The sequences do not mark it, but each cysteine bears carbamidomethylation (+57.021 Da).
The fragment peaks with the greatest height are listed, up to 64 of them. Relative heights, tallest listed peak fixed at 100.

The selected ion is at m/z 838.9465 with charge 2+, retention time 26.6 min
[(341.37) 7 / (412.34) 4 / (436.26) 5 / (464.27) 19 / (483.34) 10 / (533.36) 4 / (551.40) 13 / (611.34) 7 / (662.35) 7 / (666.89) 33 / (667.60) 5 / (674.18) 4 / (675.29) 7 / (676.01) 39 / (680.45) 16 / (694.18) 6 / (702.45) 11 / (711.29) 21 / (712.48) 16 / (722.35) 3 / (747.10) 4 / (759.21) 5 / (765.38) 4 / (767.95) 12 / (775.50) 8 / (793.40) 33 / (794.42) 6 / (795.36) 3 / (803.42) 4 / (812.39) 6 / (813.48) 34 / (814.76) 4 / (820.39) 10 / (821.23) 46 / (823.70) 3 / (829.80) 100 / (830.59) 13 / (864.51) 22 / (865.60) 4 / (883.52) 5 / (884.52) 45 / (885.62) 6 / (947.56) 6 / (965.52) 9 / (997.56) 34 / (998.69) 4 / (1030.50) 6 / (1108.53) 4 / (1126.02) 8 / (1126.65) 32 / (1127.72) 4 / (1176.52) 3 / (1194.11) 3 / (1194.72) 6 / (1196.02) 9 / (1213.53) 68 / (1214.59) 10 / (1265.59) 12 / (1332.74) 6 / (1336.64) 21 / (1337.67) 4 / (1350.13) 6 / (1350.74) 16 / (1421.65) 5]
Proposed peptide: AALAHSEIATTQAASTK(+6), almost certain, 99%
PTMs: a heavy SILAC label on K17; Elemental formula: C64[13C]6H119N21O26; Calculated monoisotopic mass: 1675.8836 Da; Matched intensity: 80%; Bonds covered: 14 of 16; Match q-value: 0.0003; Protein match: Plectin (Plec, Q9QXS1); Position in protein: 2752-2768; Organism: Mus musculus
Assignments: [(341.37, "y(3)+"), (412.34, "y(4)+"), (483.34, "y(5)+"), (611.34, "y(6)+"), (813.48, "y(8)+"), (884.52, "y(9)+"), (997.56, "y(10)+"), (1126.65, "y(11)+"), (1213.53, "y(12)+"), (1350.74, "y(13)+"), (676.01, "y(13)++"), (1421.65, "y(14)+"), (711.29, "y(14)++"), (767.95, "y(15)++"), (803.42, "y(16)++"), (464.27, "b(5)+"), (551.40, "b(6)+"), (680.45, "b(7)+"), (793.40, "b(8)+"), (864.51, "b(9)+"), (965.52, "b(10)+"), (1194.72, "b(12)+"), (1265.59, "b(13)+"), (1336.64, "b(14)+"), (1108.53, "y(11)-H2O+"), (1332.74, "y(13)-H2O+"), (666.89, "y(13)-H2O++"), (702.45, "y(14)-H2O++"), (533.36, "b(6)-H2O+"), (662.35, "b(7)-H2O+"), (775.50, "b(8)-H2O+"), (947.56, "b(10)-H2O+"), (436.26, "a(5)+"), (829.80, "precursor-H2O++"), (794.42, "b(8)+ isotope"), (865.60, "b(9)+ isotope"), (885.62, "y(9)+ isotope"), (998.69, "y(10)+ isotope"), (1127.72, "y(11)+ isotope"), (1214.59, "y(12)+ isotope"), (1337.67, "b(14)+ isotope")]

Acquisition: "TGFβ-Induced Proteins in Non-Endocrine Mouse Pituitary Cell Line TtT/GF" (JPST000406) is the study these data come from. The biological material was derived from Mus musculus. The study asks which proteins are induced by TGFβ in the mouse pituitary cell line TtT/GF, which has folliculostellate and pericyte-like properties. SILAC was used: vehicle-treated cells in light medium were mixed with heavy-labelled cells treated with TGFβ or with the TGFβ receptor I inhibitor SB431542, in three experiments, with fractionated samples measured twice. Sample details: strain: TtT/GF; material: cultured cells; silac mix: vehicle (light) and TGFβ (heavy); fraction: fraction 16. Proteins were digested with trypsin. What were the spectra measured on? LTQ Orbitrap. Fragment masses are of low resolution, good to about 0.5 m/z.